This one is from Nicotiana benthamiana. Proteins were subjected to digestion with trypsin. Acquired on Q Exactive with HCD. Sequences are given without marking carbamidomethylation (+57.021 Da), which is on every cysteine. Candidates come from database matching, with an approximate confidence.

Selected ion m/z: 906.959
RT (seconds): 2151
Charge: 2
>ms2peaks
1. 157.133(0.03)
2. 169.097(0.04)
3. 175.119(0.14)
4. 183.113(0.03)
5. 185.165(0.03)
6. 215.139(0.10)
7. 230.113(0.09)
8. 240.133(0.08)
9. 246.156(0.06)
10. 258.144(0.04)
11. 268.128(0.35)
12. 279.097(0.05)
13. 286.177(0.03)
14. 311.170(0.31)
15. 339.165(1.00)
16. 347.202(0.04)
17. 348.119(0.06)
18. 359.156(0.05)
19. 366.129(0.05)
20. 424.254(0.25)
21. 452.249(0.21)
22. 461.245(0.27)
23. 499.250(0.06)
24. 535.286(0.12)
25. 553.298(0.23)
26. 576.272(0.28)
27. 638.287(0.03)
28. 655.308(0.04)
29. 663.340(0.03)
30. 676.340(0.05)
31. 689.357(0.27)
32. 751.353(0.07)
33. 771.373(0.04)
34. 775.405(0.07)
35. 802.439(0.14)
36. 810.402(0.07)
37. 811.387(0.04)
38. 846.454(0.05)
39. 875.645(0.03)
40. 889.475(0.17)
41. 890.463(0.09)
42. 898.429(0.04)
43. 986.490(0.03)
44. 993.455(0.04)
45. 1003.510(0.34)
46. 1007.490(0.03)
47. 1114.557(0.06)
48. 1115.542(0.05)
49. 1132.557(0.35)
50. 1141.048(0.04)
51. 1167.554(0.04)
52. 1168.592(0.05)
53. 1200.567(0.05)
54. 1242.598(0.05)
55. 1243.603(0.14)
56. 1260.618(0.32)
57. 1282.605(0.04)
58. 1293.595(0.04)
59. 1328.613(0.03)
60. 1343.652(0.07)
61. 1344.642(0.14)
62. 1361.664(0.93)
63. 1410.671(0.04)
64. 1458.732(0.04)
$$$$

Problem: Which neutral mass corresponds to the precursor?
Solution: 1811.903 Da, calculated as (m/z − 1.00728) × 2.

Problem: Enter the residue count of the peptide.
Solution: Its length is 17 residues.

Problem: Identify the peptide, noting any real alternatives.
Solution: (pyro)-QGVAITQENSLLDNTAR [near certain]

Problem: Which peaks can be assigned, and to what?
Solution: y1 at 175.119, internal-IT at 215.139, internal-TQ at 230.113, a3 at 240.133, y2 at 246.156, b3 at 268.128, internal-AIT at 286.177, a4 at 311.170, b4 at 339.165, y3 at 347.202, internal-TQE at 359.156, a5 at 424.254, b5 at 452.249, y4 at 461.245, b6-H2O at 535.286, b6 at 553.298, y5 at 576.272, b7-H2O at 663.340, y6 at 689.357, y7 at 802.439, b8 at 810.402, y8 at 889.475, y9-NH3 at 986.490, b10-H2O at 993.455, y9 at 1003.510, y10 at 1132.557, y11-H2O at 1242.598, y11 at 1260.618, y12-H2O at 1343.652, y12-NH3 at 1344.642, y12 at 1361.664

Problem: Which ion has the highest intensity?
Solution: Peak at m/z 339.165, assigned b4: the first 4 residues (QGVA), charge 1+.

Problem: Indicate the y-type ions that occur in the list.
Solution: y1, y2, y3, y4, y5, y6, y7, y8, y9, y10, y11 and y12.

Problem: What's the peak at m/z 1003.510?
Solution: m/z 1003.510, ion y9, the last 9 residues (NSLLDNTAR), charge 1+.